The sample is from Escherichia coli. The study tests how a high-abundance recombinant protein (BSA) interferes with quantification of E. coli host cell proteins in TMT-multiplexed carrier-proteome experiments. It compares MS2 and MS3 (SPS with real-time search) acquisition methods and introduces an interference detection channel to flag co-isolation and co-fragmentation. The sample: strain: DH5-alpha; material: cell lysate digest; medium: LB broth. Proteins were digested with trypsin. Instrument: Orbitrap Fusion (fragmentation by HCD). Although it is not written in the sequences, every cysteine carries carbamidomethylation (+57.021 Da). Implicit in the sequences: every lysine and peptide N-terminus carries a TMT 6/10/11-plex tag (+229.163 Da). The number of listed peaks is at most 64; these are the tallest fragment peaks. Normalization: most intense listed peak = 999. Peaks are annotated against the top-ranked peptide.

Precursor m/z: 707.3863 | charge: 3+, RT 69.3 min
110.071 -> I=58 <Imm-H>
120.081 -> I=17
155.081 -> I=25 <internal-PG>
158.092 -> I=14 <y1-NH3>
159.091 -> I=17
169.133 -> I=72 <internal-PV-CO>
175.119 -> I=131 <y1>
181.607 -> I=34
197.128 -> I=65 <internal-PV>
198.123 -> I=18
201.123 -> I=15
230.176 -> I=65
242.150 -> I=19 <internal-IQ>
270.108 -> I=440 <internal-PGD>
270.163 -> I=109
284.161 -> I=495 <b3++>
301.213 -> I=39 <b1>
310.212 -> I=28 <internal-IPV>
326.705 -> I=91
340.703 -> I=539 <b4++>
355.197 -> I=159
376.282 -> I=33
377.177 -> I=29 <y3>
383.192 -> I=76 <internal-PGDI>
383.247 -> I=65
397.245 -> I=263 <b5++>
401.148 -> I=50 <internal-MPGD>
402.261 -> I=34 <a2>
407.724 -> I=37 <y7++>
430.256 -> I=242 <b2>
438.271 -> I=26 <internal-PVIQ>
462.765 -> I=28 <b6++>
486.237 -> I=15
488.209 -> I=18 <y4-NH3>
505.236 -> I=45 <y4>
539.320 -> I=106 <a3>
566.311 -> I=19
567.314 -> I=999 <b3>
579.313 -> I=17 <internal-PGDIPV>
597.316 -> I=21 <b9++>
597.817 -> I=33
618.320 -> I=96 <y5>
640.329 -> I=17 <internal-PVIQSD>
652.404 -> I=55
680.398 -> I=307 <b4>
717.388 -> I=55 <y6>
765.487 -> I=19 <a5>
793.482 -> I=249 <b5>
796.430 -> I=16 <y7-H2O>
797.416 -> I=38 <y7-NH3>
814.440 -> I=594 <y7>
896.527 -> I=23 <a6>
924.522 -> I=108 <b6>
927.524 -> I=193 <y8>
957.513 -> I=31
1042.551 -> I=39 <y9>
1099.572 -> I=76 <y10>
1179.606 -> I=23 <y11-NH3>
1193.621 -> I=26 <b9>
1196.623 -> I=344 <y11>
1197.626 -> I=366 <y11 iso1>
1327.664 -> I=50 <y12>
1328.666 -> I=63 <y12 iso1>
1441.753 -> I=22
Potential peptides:
1. AEHILMPGDIPVIQSDR (confidence 99%)
Formula: C90[13C]4H155N24[15N]O28S
Precursor mass error: +3.4 ppm
Bond coverage: 15 of 16
Protein match: Octanoyltransferase (lipB, P60721)
Position in protein: 55-71
Precursor neutral mass: 2119.137 Da
Residues the ladder does not order: S15-D16